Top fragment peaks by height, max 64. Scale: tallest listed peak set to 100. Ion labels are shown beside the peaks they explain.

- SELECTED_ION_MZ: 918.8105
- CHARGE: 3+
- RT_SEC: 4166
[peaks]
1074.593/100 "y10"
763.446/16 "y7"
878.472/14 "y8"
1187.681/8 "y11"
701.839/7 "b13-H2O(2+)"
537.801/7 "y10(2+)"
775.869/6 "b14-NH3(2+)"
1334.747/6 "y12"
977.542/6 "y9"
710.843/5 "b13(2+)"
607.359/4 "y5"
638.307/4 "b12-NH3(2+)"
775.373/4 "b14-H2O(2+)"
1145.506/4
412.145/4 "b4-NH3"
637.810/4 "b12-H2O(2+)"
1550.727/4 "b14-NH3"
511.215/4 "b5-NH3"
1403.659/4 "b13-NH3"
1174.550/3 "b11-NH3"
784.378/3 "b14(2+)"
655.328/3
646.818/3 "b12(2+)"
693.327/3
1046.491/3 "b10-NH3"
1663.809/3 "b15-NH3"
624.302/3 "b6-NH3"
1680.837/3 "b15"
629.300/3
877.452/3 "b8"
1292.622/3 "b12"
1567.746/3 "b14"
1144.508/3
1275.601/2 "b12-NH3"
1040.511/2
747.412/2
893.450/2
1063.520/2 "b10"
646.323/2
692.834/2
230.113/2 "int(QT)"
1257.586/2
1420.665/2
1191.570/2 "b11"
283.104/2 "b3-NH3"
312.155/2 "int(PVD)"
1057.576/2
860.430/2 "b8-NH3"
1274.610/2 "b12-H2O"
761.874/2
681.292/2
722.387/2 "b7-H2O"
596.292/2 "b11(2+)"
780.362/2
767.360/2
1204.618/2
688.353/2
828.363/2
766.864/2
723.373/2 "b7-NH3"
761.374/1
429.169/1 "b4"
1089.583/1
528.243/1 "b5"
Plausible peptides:
- QGNEVIVHGEQTQFIPVDGVYVVAR (prob. 99%)
Formula: C123H192N34O38
Precursor error: -1.5 ppm
Share of listed intensity explained: 84%
Cleavages seen: 13 of 24
Protein: Putative glycosyl hydrolase, family 13 (PBR_0338, D8DXY9)
Residues: 550-574
Precursor neutral mass: 2753.410 Da
Order not shown by the fragments: Q1-E4, I6-H8, G9-E10, G19-V20, Y21-R25

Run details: Species: Segatella baroniae B14. Recorded for this sample: strain: B14; material: cells; medium: M2-B. Proteins were subjected to digestion with trypsin. Fragmentation: HCD; instrument: Q Exactive HF.